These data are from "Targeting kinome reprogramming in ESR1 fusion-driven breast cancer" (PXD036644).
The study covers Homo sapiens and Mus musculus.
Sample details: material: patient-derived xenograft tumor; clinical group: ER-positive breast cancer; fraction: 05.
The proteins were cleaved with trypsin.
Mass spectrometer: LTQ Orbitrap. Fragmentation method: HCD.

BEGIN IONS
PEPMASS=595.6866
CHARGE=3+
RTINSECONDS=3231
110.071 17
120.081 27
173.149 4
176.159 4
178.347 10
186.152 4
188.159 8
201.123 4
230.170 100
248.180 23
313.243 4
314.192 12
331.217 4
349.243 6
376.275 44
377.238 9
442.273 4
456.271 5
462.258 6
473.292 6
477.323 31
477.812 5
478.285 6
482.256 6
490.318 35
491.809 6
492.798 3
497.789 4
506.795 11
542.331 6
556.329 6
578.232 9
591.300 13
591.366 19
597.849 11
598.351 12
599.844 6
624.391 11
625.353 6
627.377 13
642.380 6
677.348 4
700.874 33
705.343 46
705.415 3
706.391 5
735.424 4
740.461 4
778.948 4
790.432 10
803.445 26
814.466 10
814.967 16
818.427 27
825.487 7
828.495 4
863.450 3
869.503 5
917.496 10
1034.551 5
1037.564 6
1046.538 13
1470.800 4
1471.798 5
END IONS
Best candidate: [TMT6plex]-FTFK[TMT6plex]PDTNK[TMT6plex]
Confidence in the match: 0.99
Theoretical neutral mass: 1784.0441 Da; Precursor error: -3.4 ppm; Bond coverage: 8 of 8; Protein: Pseudouridylate synthase PUS7L (PUS7L, Q9H0K6); Protein positions: 231-239; Protein's organism: Homo sapiens; Residues whose order the peaks leave open: none
Fragment assignments:
120.081 → immonium F
230.170 → tag ion
349.243 → a1
376.275 → y1
377.238 → b1
473.292 → y2-17
478.285 → b2
490.318 → y2
491.809 → b4(2+)
591.366 → y3
597.849 → b6(2+)
598.351 → b6(2+) isotope
625.353 → b3
706.391 → y4
803.445 → y5